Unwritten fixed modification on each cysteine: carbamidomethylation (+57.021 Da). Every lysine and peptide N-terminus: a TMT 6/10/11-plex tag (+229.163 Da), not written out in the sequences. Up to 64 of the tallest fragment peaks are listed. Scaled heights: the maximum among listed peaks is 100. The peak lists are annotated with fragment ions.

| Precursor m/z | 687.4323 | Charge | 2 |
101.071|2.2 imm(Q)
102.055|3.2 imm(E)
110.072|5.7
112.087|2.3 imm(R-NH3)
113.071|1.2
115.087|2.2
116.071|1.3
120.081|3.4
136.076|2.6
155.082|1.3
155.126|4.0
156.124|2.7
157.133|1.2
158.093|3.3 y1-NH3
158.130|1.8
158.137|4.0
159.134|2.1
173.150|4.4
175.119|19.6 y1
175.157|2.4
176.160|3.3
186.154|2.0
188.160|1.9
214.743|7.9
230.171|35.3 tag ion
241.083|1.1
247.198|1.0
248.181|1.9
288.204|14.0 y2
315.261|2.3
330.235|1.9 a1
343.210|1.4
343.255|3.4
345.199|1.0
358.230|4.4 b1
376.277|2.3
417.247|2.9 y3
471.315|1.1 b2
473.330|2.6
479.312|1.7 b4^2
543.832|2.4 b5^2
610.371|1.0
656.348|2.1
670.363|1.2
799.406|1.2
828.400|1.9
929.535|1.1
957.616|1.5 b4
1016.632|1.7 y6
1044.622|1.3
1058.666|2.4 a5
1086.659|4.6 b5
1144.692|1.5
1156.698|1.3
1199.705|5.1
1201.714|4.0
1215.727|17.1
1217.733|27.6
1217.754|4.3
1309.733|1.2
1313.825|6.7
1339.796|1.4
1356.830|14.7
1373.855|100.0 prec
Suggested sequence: QLKEELR [98%]
Modified residues: only the fixed ones
Elemental formula: C55[13C]8H110N14[15N]2O17
Monoisotopic mass: 1372.8444 Da
Share of listed intensity explained: 55%
Backbone bonds with an ion: 5 of 6
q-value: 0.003
Protein: Transcriptional repressor p66-alpha (GATAD2A, Q86YP4)
Protein positions: 147-153
Protein's organism: Homo sapiens
Observed mass: 1372.850 Da
Residues the ladder does not order: K3-E4

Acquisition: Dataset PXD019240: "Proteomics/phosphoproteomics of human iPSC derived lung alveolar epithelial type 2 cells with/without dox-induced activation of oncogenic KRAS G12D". Sampled organism(s): Homo sapiens. The peptides come from proteins digested with trypsin. Instrument: Q Exactive HF-X. The software merged each recognised isotope cluster into one peak at charge 1.